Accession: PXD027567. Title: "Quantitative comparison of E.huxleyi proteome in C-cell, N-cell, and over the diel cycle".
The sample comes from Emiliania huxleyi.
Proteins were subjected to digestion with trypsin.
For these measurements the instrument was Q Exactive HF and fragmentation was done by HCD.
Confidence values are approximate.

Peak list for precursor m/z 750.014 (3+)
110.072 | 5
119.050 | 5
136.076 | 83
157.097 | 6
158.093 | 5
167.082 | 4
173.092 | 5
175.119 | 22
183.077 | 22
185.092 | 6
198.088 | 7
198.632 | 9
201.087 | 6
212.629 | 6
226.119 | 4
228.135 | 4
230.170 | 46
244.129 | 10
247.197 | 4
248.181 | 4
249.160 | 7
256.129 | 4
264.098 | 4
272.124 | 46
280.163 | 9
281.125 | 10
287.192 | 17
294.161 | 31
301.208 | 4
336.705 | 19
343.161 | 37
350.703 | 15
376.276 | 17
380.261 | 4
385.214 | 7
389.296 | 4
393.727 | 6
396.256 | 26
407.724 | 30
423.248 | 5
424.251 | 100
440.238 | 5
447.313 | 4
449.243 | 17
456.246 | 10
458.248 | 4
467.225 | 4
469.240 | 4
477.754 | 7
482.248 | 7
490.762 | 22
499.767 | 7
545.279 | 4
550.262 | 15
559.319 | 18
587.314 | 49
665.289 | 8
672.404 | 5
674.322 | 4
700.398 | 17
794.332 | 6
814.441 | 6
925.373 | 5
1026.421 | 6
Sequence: [TMT6plex]-GHYLNTTAATM[Oxidation]EDMYER
Confidence in the match: tentative
Alternatives: [TMT6plex]-GHYLNTTAATMEDM[Oxidation]YER, tentative
The doubt is over which residue is modified.
From protein: Ribulose bisphosphate carboxylase large chain (rbcL, Q4G3F4); Position in protein: 241-257; Neutral mass: 2247.020 Da
Fragment matches (first sequence):
175.119,y1
467.225,y3
287.192,b1
424.251,b2
212.629,b2++
587.314,b3
294.161,b3++
700.398,b4
350.703,b4++
814.441,b5
407.724,b5++
458.248,b6++
158.093,y1-NH3
925.373,y7-CH4SO
1026.421,y8-CH4SO
449.243,b6-H2O++
499.767,b7-H2O++
396.256,a2
559.319,a3
672.404,a4
173.092,internal TA
226.119,internal TAA-H2O
228.135,internal LN
244.129,internal TAA
110.072,imm(H)
136.076,imm(Y)
230.170,cleaved tag